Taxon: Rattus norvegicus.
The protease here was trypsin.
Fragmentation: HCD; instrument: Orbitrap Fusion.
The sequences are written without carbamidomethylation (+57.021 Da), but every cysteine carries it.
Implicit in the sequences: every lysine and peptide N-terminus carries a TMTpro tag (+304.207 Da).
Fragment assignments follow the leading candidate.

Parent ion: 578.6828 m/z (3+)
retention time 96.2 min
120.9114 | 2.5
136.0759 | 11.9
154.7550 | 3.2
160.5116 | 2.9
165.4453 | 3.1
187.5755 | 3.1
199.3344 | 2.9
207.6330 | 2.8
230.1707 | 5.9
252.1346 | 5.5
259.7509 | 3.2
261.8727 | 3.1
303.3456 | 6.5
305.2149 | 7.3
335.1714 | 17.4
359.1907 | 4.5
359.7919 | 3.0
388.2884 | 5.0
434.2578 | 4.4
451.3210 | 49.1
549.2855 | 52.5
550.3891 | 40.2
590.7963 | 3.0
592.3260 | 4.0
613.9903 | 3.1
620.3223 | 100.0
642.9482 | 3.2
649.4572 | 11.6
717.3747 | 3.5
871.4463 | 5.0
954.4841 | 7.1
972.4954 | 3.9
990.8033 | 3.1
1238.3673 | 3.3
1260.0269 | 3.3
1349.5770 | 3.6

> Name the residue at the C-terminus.
Residue: lysine (K).

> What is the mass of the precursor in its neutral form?
First m/z − 1.00728, then × 3: 1733.027 Da.

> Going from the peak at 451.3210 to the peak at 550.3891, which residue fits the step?
The match is valine (V): gap 99.0681, residue mass 99.0684.

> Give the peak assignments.
451.32  y1
550.39  y2
649.46  y3
434.26  b1
549.29  b2
620.32  b3
717.37  b4
871.45  b6
972.50  b7
954.48  b7-H2O
592.33  a3
252.13  internal-PPG
305.21  tag ion

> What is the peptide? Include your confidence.
EDAPPGTLVVK
Confidence in the match: 0.99

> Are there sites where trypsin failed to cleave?
The peptide contains none.